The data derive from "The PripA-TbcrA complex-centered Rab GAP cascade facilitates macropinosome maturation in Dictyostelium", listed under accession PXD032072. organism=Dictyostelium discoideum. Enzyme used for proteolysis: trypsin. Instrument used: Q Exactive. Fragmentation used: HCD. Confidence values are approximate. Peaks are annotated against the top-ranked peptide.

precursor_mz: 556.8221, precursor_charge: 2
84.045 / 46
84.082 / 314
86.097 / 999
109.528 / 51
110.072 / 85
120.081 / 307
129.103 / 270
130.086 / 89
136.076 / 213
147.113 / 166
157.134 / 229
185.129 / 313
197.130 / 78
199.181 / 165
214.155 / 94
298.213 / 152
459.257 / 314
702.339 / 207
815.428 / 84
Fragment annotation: 147.113 (y1 +K), 459.257 (y5), 702.339 (y8 +GGE), 815.428 (y9 +I), 185.129 (b2 +AI), 298.213 (b3 +L), 129.103 (y1-H2O), 130.086 (y1-NH3), 157.134 (a2), 84.045 (immonium E-H2O), 84.082 (immonium K-NH3), 86.097 (immonium L/I)
Best match: AILIGGEPGTGK (confidence 0.90)
PTMs: none
Elemental formula: C49H85N13O16
Calculated mass: 1111.6237 Da
Matched intensity: 76%
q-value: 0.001
Protein: RuvB-like helicase 2 (rvb2, Q54UW5)
Organism: Dictyostelium discoideum
Precursor neutral mass: 1111.630 Da